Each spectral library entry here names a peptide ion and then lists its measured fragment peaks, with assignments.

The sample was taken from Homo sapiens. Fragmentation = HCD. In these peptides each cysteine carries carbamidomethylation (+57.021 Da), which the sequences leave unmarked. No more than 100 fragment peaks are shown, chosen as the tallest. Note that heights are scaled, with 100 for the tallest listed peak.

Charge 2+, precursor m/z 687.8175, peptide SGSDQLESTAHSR
110.072  2 imm. H
145.061  9 b2
147.077  2
175.119  7 y1
203.067  4 internal-SD
213.123  5
214.084  1 b3-H2O
220.094  1
223.156  6
228.135  4
232.093  9 b3
234.146  1
244.092  8 internal-DQ
251.151  12
262.152  20 y2
311.100  3
312.156  2
313.115  2 internal-SDQ-H2O
315.041  2
329.110  12 b4-H2O
331.126  6 internal-SDQ
341.183  12
346.135  5
347.120  17 b4
347.230  4
351.168  1
362.184  2
364.146  13
369.179  1
370.135  1
380.192  1
388.146  1 internal-GSDQ
399.211  24 y3
412.145  2
415.184  2
430.159  2
439.160  2
440.143  6
454.267  3
457.167  10 b5-H2O
457.278  1
458.153  9 b5-NH3
470.249  19 y4
475.180  15 b5
477.234  1
479.256  1
496.992  2
497.241  3
505.758  6 y9-H2O²⁺
506.249  14 y9-NH3²⁺
514.763  4 y9²⁺
516.244  2
517.247  5
525.231  1
532.763  1
543.248  5
552.246  1
553.221  6
554.751  1
560.269  5 a6
563.272  2 y10-H2O²⁺
570.254  8 b6-H2O
570.337  1
571.303  19
572.286  8
572.780  5
588.264  10 b6
590.295  4
600.310  6
606.791  3 y11-H2O²⁺
607.280  2 y11-NH3²⁺
615.794  6 y11²⁺
640.320  3 y6-H2O
641.305  2 y6-NH3
644.301  4 y12²⁺
657.296  1
658.328  68 y6
661.377  9
666.308  4
669.808  2
670.302  7
678.811  18 prec-H2O²⁺
682.277  2
699.299  5 b7-H2O
700.294  2
717.308  3 b7
769.365  8 y7-H2O
770.351  3 y7-NH3
787.371  100 y7
802.395  1
864.425  1
882.440  4 y8-H2O
900.456  62 y8
959.390  1 b10-NH3
1011.499  6
1012.489  1
1028.512  12 y9
1113.490  3 b11
1114.477  1
1143.534  6 y10
Assignment confidence: almost certain

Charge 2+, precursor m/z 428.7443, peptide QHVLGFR
110.072  14 imm. H
112.088  2 imm. R-NH3
115.087  2
116.071  2
120.082  7 imm. F
157.109  1 y1-H2O
158.093  10 y1-NH3
166.062  3
175.098  1
175.120  24 y1
176.083  12
177.103  5 internal-GF-CO
185.165  2 internal-VL-CO
190.098  3
203.094  3
204.078  6
205.097  3 internal-GF
209.140  5 internal-HV-CO
213.161  2 internal-VL
215.116  1
220.120  52
221.104  42
231.088  2
237.135  4 internal-HV
248.115  43 b2-H2O
249.099  100 b2-NH3
262.156  1
265.130  2
266.126  3 b2
270.182  3 internal-VLG
271.178  1
305.162  6 y2-NH3
318.182  2 internal-LGF
320.173  6
322.189  4 y2
332.210  1
344.173  5
347.184  9 b3-H2O
348.168  26 b3-NH3
362.184  11 y3-NH3
364.715  6 y6²⁺
365.196  3 b3
379.210  39 y3
389.256  2
411.227  2
419.739  21 prec-H2O²⁺
433.259  2
458.243  1
460.268  2 b4-H2O
461.252  2 b4-NH3
474.284  1 y4-H2O
475.269  9 y4-NH3
492.295  79 y4
517.289  3 b5-H2O
518.279  2 b5-NH3
556.328  2
557.311  2
573.353  2
574.339  4 y5-NH3
591.364  94 y5
601.349  3
636.365  1
664.361  1 b6-H2O
728.423  3 y6
Assignment confidence: almost certain

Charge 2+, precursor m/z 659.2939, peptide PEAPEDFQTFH
110.072  16 imm. H
120.082  8 imm. F
141.103  3 internal-AP-CO
156.078  35 y1
169.098  3 internal-AP
175.120  3
199.109  63 a2
212.103  3
227.104  100 b2
252.134  1
256.131  1
270.146  3 a3
276.135  6 internal-FQ
280.130  3 b3-H2O
285.136  5 y2-H2O
298.141  39 b3
303.147  12 y2
342.131  21 internal-PED
359.173  5
377.185  3 b4-H2O
391.165  2 internal-DFQ
404.194  11 y3
413.166  4 internal-APED
461.208  3
474.201  3
489.201  9 internal-PEDF
492.213  1 internal-DFQT
501.722  2 y8-H2O²⁺
506.232  5 b5-H2O
507.223  2
510.727  13 y8²⁺
514.242  4 y4-H2O
515.230  5 y4-NH3
532.252  4 y4
546.244  1 y9²⁺
560.237  1
577.262  1
599.253  2
617.259  12 internal-PEDFQ
621.263  3
639.266  6 b6
644.290  1
661.312  2 y5-H2O
679.322  15 y5
688.299  2
700.296  10
718.309  4 internal-PEDFQT
719.313  4
794.351  10 y6
819.379  1
830.352  1
837.378  1
847.368  7
865.376  4
905.380  3 y7-H2O
918.399  2
923.393  7 y7
1002.430  4 y8-H2O
1020.446  28 y8
1073.484  2
1091.484  10 y9
1202.514  2 y10-H2O
1220.532  3 y10
Assignment confidence: almost certain